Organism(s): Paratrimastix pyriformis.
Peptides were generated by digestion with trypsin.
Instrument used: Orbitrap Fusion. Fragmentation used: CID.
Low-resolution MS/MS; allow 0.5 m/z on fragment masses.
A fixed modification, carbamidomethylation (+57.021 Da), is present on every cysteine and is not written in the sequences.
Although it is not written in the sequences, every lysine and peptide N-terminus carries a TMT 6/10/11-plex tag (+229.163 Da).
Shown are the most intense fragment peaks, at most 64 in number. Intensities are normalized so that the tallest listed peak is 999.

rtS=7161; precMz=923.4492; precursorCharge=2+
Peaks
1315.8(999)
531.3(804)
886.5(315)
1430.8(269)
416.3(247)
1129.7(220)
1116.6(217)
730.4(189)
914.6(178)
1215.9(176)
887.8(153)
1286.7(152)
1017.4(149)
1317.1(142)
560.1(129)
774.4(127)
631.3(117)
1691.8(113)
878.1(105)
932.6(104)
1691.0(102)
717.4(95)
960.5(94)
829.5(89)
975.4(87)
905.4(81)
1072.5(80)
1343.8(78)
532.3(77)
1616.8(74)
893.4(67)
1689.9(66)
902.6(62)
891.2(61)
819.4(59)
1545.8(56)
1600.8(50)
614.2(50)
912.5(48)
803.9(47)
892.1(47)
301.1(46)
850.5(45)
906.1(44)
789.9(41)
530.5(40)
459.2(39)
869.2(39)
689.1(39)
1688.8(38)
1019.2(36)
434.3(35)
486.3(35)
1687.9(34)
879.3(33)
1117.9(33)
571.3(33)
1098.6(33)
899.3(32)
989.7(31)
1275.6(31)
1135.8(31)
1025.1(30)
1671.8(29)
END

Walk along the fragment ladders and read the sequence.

Neutral precursor mass: 1844.884 Da, from m/z 923.4492 at charge 2+.

y series, read from the C-terminus, starting from water plus a proton (19.018):
y(n) 560.1: +541.1 = an unassigned stretch
y(n) 631.3: +71.2 = A
y(n) 730.4: +99.1 = V
y(n) 829.5: +99.1 = V
y(n) 886.5: +57.0 = G
y(n) 1072.5: +186.0 = W
y(n) 1129.7: +57.2 = G
y(n) 1315.8: +186.1 = W
y(n) 1430.8: +115.0 = D
y(n) 1545.8: +115.0 = D
Going from the last y ion to the whole peptide (MH+): 300.1 = A with the terminal +229.16

Take a proton (1.007) as the start and read the b series from the N-terminus:
b1 301.1: +300.1 = A with the terminal +229.16
b2 416.3: +115.2 = D
b3 531.3: +115.0 = D
b4 717.4: +186.1 = W
b5 774.4: +57.0 = G
b6 960.5: +186.1 = W
b7 1017.4: +56.9 = G
b8 1116.6: +99.2 = V
b10 1286.7: +170.1 = a mass that would fit A + V, or G + L/I
b11 1343.8: +57.1 = G
b(n) 1671.8: +328.0 = an unassigned stretch
Subtracting water and the last b ion from MH+: 156.1 = R

These steps get as far as ADDWGWGVVAG{328.0}R, leaving the gaps open.

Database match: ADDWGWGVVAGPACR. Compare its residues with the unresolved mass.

328.0 Da is PAC[+57.0215], whose residues add up to 328.121.
Its calculated mass is 1844.883 Da, and the precursor gives 1844.884.

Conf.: firm
Peak labels:
b1: 301.1
b2: 416.3
y4-NH3: 486.3
b3: 531.3
b3 iso1: 532.3
y5: 560.1
y6-NH3: 614.2
y6: 631.3
b4: 717.4
y7: 730.4
b5: 774.4
y8: 829.5
y9: 886.5
parent-H2O²⁺: 914.6
a6: 932.6
b6: 960.5
b7: 1017.4
y10: 1072.5
b8-H2O: 1098.6
b8: 1116.6
y11: 1129.7
b10: 1286.7
y12: 1315.8
b11: 1343.8
y13: 1430.8
y14: 1545.8
b14: 1671.8